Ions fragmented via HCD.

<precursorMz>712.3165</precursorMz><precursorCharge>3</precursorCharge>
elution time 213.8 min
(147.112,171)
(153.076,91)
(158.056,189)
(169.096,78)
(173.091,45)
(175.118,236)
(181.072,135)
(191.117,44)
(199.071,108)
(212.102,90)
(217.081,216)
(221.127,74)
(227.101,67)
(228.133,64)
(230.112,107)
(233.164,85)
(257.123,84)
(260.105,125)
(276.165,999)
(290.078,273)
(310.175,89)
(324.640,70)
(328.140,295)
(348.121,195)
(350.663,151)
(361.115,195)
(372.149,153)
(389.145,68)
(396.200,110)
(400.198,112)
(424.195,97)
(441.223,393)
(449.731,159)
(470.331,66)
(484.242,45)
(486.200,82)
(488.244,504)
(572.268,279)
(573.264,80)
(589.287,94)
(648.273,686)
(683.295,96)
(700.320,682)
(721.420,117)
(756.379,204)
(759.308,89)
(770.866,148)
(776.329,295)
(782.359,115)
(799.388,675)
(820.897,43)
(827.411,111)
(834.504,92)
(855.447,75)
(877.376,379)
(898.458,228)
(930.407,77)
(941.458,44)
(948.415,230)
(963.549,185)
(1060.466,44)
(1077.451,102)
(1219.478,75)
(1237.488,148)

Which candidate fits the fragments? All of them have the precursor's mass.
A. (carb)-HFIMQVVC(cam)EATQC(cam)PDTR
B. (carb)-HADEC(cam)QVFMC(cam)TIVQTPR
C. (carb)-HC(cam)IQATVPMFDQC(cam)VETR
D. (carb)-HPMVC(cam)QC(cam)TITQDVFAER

Option A: (carb)-HFIMQVVC(cam)EATQC(cam)PDTR.

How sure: secure
What each peak is: 153.076: a1 | 173.091: internal AT | 175.118: y1 | 181.072: b1 | 212.102: internal TQ-H2O | 228.133: internal QV | 230.112: internal TQ | 260.105: internal MQ | 276.165: y2 | 290.078: internal C(cam)E | 324.640: y5²⁺ | 328.140: b2 | 350.663: b5²⁺ | 361.115: internal C(cam)EA | 389.145: internal VC(cam)E | 400.198: b6²⁺ | 441.223: b3 | 449.731: b7²⁺ | 488.244: y4 | 572.268: b4 | 648.273: y5 | 683.295: b5-NH3 | 700.320: b5 | 759.308: y6-NH3 | 776.329: y6 | 799.388: b6 | 877.376: y7 | 898.458: b7 | 948.415: y8 | 1077.451: y9 | 1219.478: y10-H2O | 1237.488: y10
Likely also present: SEMLEIVQAIYK (2+, m/z 712.38): 147.112: y1 | 217.081: b2 | 310.175: y2 | 348.121: b3 | 721.420: y6 | 834.504: y7 | 963.549: y8